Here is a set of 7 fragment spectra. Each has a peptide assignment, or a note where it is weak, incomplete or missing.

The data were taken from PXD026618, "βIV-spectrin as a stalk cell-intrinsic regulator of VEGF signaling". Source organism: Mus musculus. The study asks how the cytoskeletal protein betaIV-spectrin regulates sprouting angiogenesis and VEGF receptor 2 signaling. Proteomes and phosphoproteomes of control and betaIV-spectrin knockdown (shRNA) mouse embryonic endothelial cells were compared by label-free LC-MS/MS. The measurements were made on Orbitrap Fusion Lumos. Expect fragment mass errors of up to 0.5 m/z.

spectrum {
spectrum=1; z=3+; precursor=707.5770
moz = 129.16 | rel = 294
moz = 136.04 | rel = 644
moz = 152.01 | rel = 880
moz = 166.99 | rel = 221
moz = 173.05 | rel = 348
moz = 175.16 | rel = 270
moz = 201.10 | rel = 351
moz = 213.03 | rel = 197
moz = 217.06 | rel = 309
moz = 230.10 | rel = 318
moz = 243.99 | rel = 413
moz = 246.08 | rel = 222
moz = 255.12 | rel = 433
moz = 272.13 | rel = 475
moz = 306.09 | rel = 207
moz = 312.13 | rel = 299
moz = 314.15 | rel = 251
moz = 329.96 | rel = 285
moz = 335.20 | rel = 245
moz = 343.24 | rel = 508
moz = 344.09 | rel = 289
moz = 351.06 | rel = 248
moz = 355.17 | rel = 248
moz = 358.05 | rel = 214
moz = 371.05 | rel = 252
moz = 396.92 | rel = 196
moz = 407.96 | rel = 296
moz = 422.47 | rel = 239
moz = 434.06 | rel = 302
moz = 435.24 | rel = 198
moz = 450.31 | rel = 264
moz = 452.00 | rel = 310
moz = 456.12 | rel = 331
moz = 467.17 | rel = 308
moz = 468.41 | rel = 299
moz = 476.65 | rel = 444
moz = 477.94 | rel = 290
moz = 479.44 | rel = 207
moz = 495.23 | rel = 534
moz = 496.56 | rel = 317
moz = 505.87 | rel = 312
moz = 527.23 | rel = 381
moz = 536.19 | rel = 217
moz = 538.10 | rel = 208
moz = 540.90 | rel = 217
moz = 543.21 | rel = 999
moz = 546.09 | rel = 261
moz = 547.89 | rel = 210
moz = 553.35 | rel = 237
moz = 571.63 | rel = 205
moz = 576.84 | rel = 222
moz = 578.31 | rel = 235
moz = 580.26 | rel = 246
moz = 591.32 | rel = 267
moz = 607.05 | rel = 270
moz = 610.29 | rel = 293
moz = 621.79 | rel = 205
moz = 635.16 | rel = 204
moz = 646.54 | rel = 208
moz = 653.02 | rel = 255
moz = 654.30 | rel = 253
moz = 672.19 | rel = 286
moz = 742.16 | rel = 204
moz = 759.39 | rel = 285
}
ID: MNEEIS[+79.9663]S[+79.9663]DS[+79.9663]ESESLAPR (confidence 55%); MNEEIS[+79.9663]S[+79.9663]DSES[+79.9663]ESLAPR (confidence 15%); MNEEIS[+79.9663]SDS[+79.9663]ES[+79.9663]ESLAPR (confidence 15%); MNEEISS[+79.9663]DS[+79.9663]ES[+79.9663]ESLAPR (confidence 10%)
Protein match: U3 small nucleolar RNA-interacting protein 2 (Rrp9, Q91WM3)
Measured neutral mass: 2119.709 Da
Annotation (top candidate): 175.16 -> y1 | 272.13 -> y2 | 343.24 -> y3 | 456.12 -> y4 | 543.21 -> y5 | 672.19 -> y6 | 759.39 -> y7 | 246.08 -> b2 | 654.30 -> y6-H2O | 358.05 -> b3-NH3

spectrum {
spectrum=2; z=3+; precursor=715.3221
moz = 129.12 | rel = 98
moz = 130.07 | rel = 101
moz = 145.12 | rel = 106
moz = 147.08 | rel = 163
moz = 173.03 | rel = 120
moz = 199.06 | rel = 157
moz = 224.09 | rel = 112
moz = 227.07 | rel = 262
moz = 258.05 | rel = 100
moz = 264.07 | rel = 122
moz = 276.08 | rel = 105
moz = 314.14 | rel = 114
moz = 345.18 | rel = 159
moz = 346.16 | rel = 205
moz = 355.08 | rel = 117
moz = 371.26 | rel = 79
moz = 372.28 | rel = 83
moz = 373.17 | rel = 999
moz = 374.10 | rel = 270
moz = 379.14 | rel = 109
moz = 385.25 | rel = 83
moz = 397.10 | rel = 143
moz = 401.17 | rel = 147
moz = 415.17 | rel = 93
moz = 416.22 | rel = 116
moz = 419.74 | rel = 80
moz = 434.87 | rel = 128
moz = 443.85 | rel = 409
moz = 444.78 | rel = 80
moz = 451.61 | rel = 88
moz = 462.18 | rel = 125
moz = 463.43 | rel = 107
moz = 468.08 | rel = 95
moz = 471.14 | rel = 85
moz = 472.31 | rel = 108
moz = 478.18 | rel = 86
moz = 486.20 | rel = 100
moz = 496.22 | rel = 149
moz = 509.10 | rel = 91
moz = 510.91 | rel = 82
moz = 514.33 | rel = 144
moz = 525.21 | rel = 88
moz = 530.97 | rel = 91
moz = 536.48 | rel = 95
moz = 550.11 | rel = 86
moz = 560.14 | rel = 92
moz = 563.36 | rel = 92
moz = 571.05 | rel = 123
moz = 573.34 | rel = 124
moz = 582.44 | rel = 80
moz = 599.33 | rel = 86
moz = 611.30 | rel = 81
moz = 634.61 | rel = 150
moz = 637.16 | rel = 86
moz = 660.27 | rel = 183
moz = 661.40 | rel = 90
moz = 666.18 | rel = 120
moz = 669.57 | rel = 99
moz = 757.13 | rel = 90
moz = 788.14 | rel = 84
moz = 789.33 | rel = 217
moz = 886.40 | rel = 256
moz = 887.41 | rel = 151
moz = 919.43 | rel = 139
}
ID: ATS[+79.9663]PPHLDGTSNPESTVPEK (confidence 90%)
Protein match: Protein PML (Pml, Q60953)
Measured neutral mass: 2142.944 Da
Stretches of unproven order: A1-T2, S3-N12
Annotation: 147.08 -> y1 | 276.08 -> y2 | 373.17 -> y3 | 472.31 -> y4 | 573.34 -> y5 | 660.27 -> y6 | 789.33 -> y7 | 886.40 -> y8 | 443.85 -> y8 2+ | 173.03 -> b2 | 130.07 -> y1-NH3 | 258.05 -> y2-H2O | 401.17 -> b8-H3PO4 2+ | 374.10 -> y3 isotope | 661.40 -> y6 isotope | 887.41 -> y8 isotope

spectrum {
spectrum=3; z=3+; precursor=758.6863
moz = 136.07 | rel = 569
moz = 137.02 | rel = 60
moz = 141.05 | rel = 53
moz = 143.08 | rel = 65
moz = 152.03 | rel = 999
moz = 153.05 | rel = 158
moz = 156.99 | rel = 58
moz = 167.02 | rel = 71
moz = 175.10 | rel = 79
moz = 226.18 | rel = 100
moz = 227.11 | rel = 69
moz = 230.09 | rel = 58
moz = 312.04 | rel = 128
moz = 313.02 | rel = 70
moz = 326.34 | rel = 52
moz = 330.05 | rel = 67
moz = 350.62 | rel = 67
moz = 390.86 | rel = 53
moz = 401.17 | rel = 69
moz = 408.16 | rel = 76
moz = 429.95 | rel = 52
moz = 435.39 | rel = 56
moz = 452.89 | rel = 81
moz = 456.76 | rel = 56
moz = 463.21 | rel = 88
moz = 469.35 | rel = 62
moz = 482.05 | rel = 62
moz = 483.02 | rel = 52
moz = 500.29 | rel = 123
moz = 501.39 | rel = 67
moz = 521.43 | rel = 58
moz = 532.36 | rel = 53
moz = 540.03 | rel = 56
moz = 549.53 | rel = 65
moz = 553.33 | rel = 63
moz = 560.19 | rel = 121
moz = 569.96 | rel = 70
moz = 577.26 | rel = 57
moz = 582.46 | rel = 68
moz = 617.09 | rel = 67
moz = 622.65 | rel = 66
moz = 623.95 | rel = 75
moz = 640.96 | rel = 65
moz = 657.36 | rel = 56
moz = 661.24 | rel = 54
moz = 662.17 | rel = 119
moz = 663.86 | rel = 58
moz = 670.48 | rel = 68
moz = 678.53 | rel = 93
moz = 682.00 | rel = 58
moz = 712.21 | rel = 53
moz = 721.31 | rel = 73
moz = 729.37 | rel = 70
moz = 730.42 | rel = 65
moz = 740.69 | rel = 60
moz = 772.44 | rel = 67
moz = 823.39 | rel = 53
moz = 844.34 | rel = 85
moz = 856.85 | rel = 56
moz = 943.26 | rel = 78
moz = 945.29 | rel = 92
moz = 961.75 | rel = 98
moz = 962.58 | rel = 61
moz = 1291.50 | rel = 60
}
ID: none found
Measured neutral mass: 2273.037 Da

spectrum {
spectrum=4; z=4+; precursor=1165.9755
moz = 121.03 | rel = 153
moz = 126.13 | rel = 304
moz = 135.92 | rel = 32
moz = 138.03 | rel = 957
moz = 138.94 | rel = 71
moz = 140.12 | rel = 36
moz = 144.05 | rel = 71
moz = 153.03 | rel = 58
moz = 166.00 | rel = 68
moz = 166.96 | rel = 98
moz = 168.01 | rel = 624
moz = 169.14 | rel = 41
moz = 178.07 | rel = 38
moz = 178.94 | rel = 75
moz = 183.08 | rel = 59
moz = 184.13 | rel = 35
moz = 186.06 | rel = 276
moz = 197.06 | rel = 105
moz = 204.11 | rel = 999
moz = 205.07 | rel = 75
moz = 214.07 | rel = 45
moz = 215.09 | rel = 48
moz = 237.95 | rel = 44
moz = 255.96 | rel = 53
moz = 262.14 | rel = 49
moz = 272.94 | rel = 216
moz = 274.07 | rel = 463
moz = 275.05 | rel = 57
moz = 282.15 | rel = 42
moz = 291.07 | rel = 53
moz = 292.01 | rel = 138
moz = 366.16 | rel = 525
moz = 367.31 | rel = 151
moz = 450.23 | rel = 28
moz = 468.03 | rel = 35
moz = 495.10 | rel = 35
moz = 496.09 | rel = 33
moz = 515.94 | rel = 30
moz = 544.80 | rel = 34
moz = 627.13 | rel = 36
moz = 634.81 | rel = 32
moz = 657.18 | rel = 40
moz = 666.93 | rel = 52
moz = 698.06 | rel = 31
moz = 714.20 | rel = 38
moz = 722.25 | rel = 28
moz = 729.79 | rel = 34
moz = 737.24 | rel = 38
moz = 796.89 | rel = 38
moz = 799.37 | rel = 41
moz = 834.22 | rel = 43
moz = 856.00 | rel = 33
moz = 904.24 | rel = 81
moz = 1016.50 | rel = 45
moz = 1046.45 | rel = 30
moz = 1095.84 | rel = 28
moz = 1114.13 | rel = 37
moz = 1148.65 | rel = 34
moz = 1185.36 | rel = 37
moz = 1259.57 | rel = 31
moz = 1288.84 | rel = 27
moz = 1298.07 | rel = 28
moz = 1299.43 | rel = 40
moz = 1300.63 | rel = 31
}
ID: not identified
Measured neutral mass: 4659.873 Da

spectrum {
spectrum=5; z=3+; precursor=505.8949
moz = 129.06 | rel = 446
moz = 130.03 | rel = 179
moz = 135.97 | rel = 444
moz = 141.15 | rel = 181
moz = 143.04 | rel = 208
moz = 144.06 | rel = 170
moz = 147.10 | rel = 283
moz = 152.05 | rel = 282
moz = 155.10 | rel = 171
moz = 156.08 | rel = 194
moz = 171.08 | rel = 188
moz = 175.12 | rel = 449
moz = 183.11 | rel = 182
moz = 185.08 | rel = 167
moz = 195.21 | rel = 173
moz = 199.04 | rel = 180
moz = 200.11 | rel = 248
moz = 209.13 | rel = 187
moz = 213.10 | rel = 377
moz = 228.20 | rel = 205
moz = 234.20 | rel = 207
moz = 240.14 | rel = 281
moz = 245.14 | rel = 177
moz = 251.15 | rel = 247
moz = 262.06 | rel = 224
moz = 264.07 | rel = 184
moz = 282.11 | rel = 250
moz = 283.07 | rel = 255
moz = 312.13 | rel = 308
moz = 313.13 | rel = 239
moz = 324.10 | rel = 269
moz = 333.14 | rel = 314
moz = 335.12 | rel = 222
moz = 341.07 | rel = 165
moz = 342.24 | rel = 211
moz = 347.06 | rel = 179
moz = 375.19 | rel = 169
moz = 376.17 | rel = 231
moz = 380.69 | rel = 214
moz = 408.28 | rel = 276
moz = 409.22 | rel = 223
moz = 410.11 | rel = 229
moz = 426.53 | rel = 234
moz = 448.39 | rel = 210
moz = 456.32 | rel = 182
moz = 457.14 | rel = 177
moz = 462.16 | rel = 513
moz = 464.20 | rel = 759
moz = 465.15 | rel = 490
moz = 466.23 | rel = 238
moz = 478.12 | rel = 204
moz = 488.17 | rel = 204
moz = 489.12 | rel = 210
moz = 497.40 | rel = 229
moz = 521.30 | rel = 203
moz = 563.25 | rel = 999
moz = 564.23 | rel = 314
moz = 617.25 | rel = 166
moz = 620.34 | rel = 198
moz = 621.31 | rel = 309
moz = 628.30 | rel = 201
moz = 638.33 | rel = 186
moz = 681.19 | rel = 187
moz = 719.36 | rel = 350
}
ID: S[+79.9663]TGDITAAGVTEASR (confidence 40%); ST[+79.9663]GDITAAGVTEASR (confidence 30%); STGDIT[+79.9663]AAGVTEASR (confidence 25%)
Protein match: Tight junction protein 2 (Tjp2, Q9Z0U1)
Measured neutral mass: 1514.663 Da
Annotation (top candidate): 175.12 -> y1 | 262.06 -> y2 | 333.14 -> y3 | 462.16 -> y4 | 563.25 -> y5 | 719.36 -> y7 | 245.14 -> y2-NH3 | 171.08 -> b2-H3PO4 | 564.23 -> y5 isotope

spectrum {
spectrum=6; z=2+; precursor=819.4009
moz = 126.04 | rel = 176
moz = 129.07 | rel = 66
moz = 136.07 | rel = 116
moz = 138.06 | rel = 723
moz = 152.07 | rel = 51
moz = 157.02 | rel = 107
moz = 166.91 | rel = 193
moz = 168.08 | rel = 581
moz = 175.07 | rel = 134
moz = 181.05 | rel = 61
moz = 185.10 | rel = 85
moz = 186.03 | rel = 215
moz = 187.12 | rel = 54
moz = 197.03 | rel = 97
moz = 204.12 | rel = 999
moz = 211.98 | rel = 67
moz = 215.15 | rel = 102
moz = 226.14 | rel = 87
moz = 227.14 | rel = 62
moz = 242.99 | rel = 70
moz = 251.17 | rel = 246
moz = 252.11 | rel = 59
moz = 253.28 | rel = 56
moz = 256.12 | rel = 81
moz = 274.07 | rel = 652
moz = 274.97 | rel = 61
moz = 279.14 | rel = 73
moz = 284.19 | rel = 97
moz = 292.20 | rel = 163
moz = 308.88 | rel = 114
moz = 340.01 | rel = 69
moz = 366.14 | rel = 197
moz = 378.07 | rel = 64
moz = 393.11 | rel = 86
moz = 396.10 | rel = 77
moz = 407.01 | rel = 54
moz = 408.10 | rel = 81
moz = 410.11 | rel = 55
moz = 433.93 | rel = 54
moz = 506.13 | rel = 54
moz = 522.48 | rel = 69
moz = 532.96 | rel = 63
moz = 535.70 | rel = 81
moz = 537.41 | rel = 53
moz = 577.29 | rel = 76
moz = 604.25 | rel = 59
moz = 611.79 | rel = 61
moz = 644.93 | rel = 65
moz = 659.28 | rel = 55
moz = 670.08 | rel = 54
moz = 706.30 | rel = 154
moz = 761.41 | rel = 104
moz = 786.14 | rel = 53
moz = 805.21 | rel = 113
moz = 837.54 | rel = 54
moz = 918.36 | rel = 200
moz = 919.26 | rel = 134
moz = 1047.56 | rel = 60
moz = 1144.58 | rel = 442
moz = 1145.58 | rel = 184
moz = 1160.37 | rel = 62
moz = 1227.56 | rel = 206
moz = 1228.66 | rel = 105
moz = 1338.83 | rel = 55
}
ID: S[+79.9663]PQTPELVEALAFR (confidence 55%); SPQT[+79.9663]PELVEALAFR (confidence 45%)
Protein match: Constitutive coactivator of PPAR-gamma-like protein 1 (FAM120A, Q6A0A9)
Measured neutral mass: 1636.787 Da
Annotation (top candidate): 175.07 -> y1 | 506.13 -> y4 | 577.29 -> y5 | 706.30 -> y6 | 918.36 -> y8 | 1047.56 -> y9 | 1144.58 -> y10 | 157.02 -> y1-H2O | 166.91 -> b2-H3PO4 | 396.10 -> b4-H3PO4 | 393.11 -> y3 or b3 | 805.21 -> y7 or a7 | 1227.56 -> y11-H2O or b11-H2O | 919.26 -> y8 isotope | 1145.58 -> y10 isotope

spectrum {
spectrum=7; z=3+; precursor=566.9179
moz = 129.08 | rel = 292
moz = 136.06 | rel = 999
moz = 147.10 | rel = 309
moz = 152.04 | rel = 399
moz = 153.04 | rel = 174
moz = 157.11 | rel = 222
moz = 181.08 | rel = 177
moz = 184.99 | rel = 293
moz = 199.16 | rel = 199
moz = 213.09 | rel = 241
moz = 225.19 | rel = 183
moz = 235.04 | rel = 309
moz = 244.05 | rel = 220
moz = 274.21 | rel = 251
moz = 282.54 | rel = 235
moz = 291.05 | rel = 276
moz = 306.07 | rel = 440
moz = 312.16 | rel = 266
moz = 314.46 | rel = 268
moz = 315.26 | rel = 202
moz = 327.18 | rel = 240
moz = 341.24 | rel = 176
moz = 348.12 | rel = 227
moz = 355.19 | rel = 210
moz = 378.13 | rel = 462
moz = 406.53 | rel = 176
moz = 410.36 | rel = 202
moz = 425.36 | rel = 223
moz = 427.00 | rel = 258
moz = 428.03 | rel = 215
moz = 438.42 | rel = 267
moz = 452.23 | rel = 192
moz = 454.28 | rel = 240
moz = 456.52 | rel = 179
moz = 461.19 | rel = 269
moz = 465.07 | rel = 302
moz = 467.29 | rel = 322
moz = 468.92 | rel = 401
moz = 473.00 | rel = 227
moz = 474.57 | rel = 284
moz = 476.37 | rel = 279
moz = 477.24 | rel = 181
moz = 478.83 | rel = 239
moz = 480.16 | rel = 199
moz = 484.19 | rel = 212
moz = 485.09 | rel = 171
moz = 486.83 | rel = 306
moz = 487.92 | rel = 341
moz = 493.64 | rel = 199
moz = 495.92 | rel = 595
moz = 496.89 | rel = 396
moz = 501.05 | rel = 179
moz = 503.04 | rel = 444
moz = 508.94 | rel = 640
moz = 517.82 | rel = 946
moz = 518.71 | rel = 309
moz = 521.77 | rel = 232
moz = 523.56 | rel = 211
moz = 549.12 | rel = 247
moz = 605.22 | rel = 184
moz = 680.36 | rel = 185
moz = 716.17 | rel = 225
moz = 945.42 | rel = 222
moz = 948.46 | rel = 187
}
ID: SM[+15.9949]LQT[+79.9663]PPDQNLSGSK (confidence 90%); S[+79.9663]M[+15.9949]LQTPPDQNLSGSK (confidence 5%)
Protein match: Serine/arginine repetitive matrix protein 2 (Srrm2, Q8BTI8)
Measured neutral mass: 1697.732 Da
Stretches of unproven order: S1-M2, Q4-T5, P7-L11, G13-S14
Annotation (top candidate): 147.10 -> y1 | 291.05 -> y3 | 378.13 -> y4 | 945.42 -> y9 | 521.77 -> y10 2+ | 235.04 -> b2 | 348.12 -> b3 | 129.08 -> y1-H2O | 605.22 -> y6 or b10 2+